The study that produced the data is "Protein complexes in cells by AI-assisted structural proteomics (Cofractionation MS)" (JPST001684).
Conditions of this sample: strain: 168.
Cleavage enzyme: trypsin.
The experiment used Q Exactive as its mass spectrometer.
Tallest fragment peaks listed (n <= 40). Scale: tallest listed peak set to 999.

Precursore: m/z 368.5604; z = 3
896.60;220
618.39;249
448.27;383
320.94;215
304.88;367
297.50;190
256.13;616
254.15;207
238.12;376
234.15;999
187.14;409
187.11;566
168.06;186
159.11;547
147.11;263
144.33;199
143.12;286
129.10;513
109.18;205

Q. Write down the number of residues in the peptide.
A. The peptide is 11 residues long.

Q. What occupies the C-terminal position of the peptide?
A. K (lysine).

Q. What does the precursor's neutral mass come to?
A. Taking the proton mass 1.00728 off the m/z and then multiplying by 3 gives 1102.659 Da.

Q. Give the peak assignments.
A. 129.10: y1-H2O | 147.11: y1 | 159.11: a2 | 187.11: b2 | 234.15: y2 | 256.13: b3-H2O | 448.27: y4 | 618.39: y6

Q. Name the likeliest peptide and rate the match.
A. VSSVLGLTISK
Reliability: 0.99

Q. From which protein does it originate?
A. Phenylalanine--tRNA ligase beta subunit (pheT, P17922), residues 421 to 431.